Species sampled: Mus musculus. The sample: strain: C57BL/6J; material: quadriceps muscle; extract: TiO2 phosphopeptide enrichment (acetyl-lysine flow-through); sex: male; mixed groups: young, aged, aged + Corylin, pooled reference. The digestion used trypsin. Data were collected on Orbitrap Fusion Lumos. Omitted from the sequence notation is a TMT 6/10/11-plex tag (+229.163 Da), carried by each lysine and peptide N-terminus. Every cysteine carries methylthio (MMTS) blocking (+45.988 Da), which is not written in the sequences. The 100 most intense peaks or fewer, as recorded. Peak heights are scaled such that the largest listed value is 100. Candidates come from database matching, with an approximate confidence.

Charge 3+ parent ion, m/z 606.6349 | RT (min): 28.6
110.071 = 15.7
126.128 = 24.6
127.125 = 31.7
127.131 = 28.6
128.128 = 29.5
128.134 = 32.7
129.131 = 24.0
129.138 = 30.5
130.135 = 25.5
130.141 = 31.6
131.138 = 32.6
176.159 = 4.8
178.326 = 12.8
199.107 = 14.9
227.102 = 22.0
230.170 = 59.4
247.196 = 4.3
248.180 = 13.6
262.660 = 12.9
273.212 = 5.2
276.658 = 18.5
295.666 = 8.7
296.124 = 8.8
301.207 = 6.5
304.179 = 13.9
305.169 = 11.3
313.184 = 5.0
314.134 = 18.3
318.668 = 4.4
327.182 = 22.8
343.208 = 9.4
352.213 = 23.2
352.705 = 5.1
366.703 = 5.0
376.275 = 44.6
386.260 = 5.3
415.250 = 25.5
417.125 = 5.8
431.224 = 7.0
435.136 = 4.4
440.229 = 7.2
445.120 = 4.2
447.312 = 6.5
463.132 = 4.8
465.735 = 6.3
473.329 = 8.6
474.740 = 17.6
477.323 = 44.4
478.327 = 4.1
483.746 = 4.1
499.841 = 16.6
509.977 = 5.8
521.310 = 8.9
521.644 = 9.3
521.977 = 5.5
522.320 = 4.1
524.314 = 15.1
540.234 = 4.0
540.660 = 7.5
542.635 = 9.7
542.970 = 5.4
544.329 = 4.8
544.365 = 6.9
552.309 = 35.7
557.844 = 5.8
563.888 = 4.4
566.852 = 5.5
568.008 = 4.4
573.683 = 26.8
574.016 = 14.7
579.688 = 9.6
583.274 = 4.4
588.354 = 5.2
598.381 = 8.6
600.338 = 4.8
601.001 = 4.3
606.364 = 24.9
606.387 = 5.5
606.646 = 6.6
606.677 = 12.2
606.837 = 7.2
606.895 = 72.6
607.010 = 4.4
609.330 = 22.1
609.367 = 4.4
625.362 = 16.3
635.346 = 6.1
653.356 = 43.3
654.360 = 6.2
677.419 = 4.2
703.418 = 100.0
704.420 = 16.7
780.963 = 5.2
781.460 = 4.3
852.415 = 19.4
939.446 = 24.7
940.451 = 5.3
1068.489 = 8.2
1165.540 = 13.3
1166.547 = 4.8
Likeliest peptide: ANHTPESCPETK, firm, 99%
Error: -1.4 ppm | Explained intensity: 68% | Cleavages seen: 10 of 11 | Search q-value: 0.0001 | Protein: Titin (Ttn, A2ASS6) | Protein positions: 18951-18962 | Species: Mus musculus | Observed mass: 1816.883 Da | Order not fixed by the main ion series: P9-E10
Assigned peaks:
110.071 immonium H
126.128 reporter ion
127.125 reporter ion
127.131 reporter ion
128.128 reporter ion
128.134 reporter ion
129.131 reporter ion
129.138 reporter ion
130.135 reporter ion
130.141 reporter ion
131.138 reporter ion
199.107 internal TP
227.102 internal PE
230.170 cleaved tag
273.212 a1
276.658 b3++
296.124 internal PES-H2O
301.207 b1
314.134 internal PES
318.668 b4-NH3++
327.182 b4++
343.208 y4-H2O++
352.213 y4++
366.703 b5-H2O++
376.275 y1
415.250 b2
431.224 b6-H2O++
440.229 b6++
463.132 internal PESC
474.740 b7-H2O++
477.323 y2
478.327 y2 13C
483.746 b7++
524.314 a3
552.309 b3
583.274 y8++
588.354 y3-H2O
625.362 a4
635.346 b4-H2O
653.356 b4
654.360 b4 13C
703.418 y4
704.420 y4 13C
852.415 y5
939.446 y6
940.451 y6 13C
1068.489 y7
1165.540 y8
1166.547 y8 13C